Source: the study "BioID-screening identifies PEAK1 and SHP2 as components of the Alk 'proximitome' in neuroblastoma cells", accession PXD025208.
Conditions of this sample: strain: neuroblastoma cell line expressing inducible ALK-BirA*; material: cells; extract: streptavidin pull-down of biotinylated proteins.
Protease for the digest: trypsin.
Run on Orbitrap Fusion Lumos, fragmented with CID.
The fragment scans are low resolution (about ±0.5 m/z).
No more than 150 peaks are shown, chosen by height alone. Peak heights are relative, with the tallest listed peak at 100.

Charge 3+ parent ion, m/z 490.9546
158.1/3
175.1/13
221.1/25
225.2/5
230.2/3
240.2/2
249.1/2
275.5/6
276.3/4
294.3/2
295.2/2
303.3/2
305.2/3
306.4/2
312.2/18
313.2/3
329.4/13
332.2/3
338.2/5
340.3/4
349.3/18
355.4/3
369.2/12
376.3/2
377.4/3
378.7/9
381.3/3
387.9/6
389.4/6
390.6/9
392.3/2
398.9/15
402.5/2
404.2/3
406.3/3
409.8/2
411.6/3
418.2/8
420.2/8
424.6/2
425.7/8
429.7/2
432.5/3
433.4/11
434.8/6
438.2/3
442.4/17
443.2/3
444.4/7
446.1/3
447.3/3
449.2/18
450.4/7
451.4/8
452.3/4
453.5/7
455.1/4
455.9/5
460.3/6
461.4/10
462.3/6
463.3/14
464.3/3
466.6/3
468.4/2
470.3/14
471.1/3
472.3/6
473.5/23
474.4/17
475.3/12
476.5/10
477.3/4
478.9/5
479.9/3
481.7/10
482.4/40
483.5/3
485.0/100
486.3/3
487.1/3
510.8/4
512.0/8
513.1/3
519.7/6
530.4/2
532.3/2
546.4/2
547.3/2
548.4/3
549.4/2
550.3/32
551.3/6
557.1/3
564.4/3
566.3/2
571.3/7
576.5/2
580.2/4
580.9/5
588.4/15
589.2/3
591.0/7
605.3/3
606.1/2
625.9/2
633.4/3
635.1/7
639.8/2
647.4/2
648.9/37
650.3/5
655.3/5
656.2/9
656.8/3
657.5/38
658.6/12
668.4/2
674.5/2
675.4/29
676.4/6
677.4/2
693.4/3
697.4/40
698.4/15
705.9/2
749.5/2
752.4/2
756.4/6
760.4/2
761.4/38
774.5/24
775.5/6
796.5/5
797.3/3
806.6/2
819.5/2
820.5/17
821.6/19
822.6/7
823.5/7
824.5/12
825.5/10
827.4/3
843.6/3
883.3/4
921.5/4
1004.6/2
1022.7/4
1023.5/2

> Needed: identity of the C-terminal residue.
R (arginine).

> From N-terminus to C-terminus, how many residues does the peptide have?
Length: 10 residues.

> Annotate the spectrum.
y1+ at 175.1; y2+ at 312.2; y5++ at 349.3; b5-H2O++ at 378.7; y6++ at 398.9; b1+ at 418.2; y7++ at 442.4; a2+ at 447.3; y3+ at 449.2; b6++ at 461.4; precursor-H2O+++ at 485.0; b7++ at 512.0; y4+ at 550.3; y4+ isotope at 551.3; b3+ at 588.4; b3+ isotope at 589.2; b9++ at 648.9; b4+ at 675.4; b4+ isotope at 676.4; y5+ at 697.4; y5+ isotope at 698.4; b5+ at 774.5; b5+ isotope at 775.5; y6+ at 796.5; y6+ isotope at 797.3; y7+ at 883.3; b6+ at 921.5; b7+ at 1022.7; b7+ isotope at 1023.5

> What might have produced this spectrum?
- (tmtpro)-LGLSVFTHHR (very high, 99%)

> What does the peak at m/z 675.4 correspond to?
m/z 675.4 is assigned as b4+, that is, the first 4 residues (LGLS), charge 1+.

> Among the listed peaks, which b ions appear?
b1, b3, b4, b5, b6, b7 and b9.